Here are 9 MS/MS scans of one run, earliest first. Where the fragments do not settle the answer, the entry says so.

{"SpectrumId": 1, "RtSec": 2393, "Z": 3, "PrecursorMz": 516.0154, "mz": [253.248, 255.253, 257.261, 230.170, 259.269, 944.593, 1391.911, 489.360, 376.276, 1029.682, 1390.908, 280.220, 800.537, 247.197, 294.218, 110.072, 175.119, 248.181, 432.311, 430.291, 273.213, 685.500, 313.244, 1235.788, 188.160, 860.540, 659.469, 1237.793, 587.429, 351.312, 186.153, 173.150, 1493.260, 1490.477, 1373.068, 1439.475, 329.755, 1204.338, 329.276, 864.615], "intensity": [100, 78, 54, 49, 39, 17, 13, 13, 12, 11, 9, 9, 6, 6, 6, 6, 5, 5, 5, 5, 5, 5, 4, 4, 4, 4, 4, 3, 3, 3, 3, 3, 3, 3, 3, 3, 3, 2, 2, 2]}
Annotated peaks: 230.17: tag ion; 294.22: b1^2; 376.28: y1; 489.36: y2; 587.43: b1; 659.47: y4; 800.54: b3; 860.54: y6; 944.59: b5
Candidate: (+229.16)-K(+229.16)VNSGLLK(+229.16) (highly likely)
Calculated mass: 1545.0222 Da; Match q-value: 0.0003

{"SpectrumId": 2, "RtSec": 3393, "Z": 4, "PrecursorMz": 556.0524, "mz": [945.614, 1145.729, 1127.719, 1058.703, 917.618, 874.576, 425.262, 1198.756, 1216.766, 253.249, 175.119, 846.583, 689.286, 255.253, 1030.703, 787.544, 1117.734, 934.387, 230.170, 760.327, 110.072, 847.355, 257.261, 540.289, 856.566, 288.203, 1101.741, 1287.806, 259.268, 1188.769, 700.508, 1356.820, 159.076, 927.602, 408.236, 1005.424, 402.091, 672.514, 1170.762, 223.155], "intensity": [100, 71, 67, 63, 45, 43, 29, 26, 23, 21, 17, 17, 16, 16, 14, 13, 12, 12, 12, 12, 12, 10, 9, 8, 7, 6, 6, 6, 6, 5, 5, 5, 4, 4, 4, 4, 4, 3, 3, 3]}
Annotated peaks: 110.07: imm(H); 159.08: int. SA; 175.12: y1; 230.17: tag ion; 288.20: y2; 402.09: int. C[+45.9877]DH; 408.24: y3-NH3; 425.26: y3; 540.29: y4; 672.51: a2; 689.29: y5; 700.51: b2; 760.33: y6; 787.54: b3; 846.58: a4; 847.36: y7; 856.57: b4-H2O; 874.58: b4; 917.62: a5; 927.60: b5-H2O; 934.39: y8; 945.61: b5; 1005.42: y9; 1030.70: a6; 1058.70: b6; 1117.73: a7; 1127.72: b7-H2O; 1145.73: b7; 1188.77: a8; 1198.76: b8-H2O; 1216.77: b8; 1287.81: b9; 1356.82: b10-H2O
Candidate: [+229.1629]-K[+229.1629]LSSALSAASSAC[+45.9877]DHIR (highly likely)

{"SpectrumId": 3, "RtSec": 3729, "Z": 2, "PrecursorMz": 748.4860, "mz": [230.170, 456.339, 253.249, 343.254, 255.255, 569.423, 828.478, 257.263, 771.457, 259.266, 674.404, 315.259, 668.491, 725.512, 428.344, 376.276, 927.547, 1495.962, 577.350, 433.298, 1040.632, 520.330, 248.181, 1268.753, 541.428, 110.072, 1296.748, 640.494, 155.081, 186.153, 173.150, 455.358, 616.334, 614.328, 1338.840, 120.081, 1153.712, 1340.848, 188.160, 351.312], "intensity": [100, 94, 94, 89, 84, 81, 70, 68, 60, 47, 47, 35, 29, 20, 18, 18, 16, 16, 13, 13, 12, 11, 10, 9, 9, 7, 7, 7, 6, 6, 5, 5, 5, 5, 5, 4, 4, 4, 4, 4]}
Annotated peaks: 155.08: int. GP; 230.17: tag ion; 315.26: a1; 343.25: b1; 376.28: y1; 428.34: a2; 433.30: y2; 456.34: b2; 520.33: y3; 541.43: a3; 569.42: b3; 577.35: y4; 640.49: a4; 668.49: b4; 674.40: y5; 725.51: b5; 771.46: y6; 828.48: y7; 927.55: y8; 1040.63: y9; 1153.71: y10; 1495.96: parent
Candidate: (+229.16)-LILVGPPGSGK(+229.16) (almost certain)
Calculated mass: 1494.9539 Da; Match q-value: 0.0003

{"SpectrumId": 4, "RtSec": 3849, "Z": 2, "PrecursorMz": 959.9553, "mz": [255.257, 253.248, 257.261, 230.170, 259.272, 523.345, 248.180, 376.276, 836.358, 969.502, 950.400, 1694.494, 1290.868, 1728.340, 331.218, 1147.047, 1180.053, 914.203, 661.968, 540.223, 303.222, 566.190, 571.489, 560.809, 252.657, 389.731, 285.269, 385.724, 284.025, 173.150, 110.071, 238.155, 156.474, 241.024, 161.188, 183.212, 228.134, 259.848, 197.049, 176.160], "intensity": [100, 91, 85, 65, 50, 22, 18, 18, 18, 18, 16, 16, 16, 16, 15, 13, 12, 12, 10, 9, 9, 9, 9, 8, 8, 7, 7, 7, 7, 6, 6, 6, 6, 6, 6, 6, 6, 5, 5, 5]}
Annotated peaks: 230.17: tag ion; 303.22: a1; 331.22: b1; 376.28: y1; 523.35: y2; 836.36: b6; 950.40: b7; 969.50: y6
Candidate: [+229.1629]-TQGGC[+45.9877]NNPC[+45.9877]TVFK[+229.1629] (highly likely)

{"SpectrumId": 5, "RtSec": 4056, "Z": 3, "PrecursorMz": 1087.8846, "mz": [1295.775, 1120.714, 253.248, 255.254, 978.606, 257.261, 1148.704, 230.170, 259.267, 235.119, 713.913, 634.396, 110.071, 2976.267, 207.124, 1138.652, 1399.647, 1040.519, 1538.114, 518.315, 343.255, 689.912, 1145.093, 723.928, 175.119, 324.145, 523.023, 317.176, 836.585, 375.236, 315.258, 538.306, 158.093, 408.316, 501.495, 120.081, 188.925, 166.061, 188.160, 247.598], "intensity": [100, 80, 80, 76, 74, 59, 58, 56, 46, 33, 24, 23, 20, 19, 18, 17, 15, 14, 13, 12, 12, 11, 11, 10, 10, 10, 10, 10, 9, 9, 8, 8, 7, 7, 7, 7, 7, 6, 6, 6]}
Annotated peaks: 110.07: imm(H); 120.08: imm(F); 158.09: y1-NH3; 175.12: y1; 230.17: tag ion; 315.26: a1; 343.26: b1; 375.24: y3; 518.32: b5^2; 978.61: b4; 1040.52: y9; 1120.71: a6; 1148.70: b6; 1295.78: b7; 1399.65: y12
Candidate: (+229.16)-LYK(+229.16)DGIFM(+15.99)PHWNMNANSVMYVTR (more likely than not); alternatively (+229.16)-LYK(+229.16)DGIFMPHWNM(+15.99)NANSVMYVTR (less likely)
These differ only in where the modification sits.

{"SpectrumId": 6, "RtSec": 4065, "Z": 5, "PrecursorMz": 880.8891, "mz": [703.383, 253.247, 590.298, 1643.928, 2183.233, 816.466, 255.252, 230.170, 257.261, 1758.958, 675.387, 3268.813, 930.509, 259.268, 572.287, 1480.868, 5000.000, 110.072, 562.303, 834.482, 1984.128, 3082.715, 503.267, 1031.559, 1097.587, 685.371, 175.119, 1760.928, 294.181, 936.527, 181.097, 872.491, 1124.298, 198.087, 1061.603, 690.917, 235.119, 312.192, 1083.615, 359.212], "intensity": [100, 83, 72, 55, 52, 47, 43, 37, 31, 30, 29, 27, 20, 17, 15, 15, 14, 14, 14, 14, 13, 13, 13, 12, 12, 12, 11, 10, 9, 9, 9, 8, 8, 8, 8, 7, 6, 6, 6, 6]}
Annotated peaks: 110.07: imm(H); 175.12: y1; 230.17: tag ion; 235.12: int. HP; 294.18: int. PTL-H2O; 312.19: int. PTL; 359.21: b1; 503.27: b3; 562.30: a4; 572.29: b4-H2O; 590.30: b4; 675.39: a5; 685.37: b5-H2O; 703.38: b5; 816.47: b6; 834.48: y8; 930.51: b7; 936.53: y15^2; 1031.56: b8; 1480.87: y12; 1643.93: y13; 1758.96: y14; 2183.23: y18; 3082.72: y24; 3268.81: y26
Candidate: (+229.16)-EGSSIINTTSVNAYK(+229.16)GHPTLIDYTSTK(+229.16)GAIVAFTR (highly likely)
Calculated mass: 4399.3996 Da; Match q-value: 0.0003

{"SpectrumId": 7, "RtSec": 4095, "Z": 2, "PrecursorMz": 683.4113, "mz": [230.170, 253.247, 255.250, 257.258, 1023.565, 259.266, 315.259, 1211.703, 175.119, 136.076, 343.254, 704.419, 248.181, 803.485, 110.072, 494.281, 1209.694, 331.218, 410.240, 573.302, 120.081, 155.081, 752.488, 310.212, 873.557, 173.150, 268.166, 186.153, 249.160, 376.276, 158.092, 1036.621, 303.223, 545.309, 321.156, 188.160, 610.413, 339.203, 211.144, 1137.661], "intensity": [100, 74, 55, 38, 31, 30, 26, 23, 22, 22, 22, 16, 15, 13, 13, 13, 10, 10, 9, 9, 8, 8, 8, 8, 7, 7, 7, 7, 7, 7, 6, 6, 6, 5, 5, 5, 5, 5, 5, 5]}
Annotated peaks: 136.08: imm(Y); 158.09: y1-NH3; 175.12: y1; 230.17: tag ion; 268.17: int. PGI; 315.26: a1; 321.16: y2-NH3; 339.20: int. PGIA; 343.25: b1; 410.24: int. PGIAA; 573.30: int. PGIAAY; 610.41: b4; 752.49: b6; 1023.57: y9
Candidate: (+229.16)-LPGIAAYIYR (highly likely)
Calculated mass: 1364.8019 Da; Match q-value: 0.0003
Probably co-isolated: (+229.16)-TYPIVLYLR (2+), giving 494.28: b2; 704.42: b4; 803.49: b5; 873.56: y7; 1036.62: y8

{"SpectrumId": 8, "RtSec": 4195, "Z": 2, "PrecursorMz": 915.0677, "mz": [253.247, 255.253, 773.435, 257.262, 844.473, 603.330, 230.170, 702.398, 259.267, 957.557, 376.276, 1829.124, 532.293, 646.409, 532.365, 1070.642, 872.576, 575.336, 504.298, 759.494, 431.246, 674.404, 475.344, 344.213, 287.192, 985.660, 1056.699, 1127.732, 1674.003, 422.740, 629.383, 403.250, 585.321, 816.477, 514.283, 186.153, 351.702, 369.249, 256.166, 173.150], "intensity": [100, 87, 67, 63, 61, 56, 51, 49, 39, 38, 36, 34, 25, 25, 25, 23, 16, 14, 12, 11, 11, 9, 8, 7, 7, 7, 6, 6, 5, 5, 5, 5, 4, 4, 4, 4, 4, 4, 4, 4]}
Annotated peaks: 230.17: tag ion; 256.17: int. AAI; 287.19: b1; 344.21: b2; 369.25: int. AAIL; 376.28: y1; 403.25: a3; 431.25: b3; 475.34: y2; 504.30: a4; 514.28: b4-H2O; 532.29: b4; 532.37: y3; 575.34: a5; 585.32: b5-H2O; 603.33: b5; 629.38: y4-NH3; 646.41: y4; 674.40: a6; 702.40: b6; 759.49: y5; 773.44: b7; 816.48: a8; 844.47: b8; 872.58: y6; 957.56: b9; 985.66: y7; 1056.70: y8; 1070.64: b10; 1127.73: y9; 1829.12: parent
Candidate: (+229.16)-GGSTAVAAILINGVK(+229.16) (almost certain)
Calculated mass: 1828.1188 Da; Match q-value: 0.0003

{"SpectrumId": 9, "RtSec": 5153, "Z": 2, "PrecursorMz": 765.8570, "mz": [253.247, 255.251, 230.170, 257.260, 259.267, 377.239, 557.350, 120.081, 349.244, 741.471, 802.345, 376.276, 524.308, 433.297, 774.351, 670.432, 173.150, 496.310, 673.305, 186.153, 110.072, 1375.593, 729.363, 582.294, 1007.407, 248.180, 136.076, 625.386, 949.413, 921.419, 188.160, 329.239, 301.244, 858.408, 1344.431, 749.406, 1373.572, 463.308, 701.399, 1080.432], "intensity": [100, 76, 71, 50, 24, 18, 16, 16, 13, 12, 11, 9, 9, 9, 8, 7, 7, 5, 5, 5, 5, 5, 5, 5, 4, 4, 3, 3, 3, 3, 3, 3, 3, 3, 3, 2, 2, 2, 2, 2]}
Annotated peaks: 120.08: imm(F); 230.17: tag ion; 349.24: a1; 376.28: y1; 377.24: b1; 433.30: y2; 496.31: a2; 524.31: b2; 582.29: y3; 673.31: b3; 729.36: y4; 774.35: a4; 802.35: b4; 858.41: y5; 921.42: a5; 949.41: b5; 1007.41: y6
Candidate: [+229.1629]-FFC[+45.9877]EFC[+45.9877]GK[+229.1629] (highly likely)

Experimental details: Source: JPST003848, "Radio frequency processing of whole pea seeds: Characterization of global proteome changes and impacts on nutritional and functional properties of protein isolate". The sample was obtained from Lathyrus oleraceus subsp. oleraceus. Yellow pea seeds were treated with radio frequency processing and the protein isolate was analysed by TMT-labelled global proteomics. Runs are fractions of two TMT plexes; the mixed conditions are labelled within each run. Sample conditions: material: seed protein isolate. Peptides were generated by digestion with trypsin. Which instrument? Q Exactive.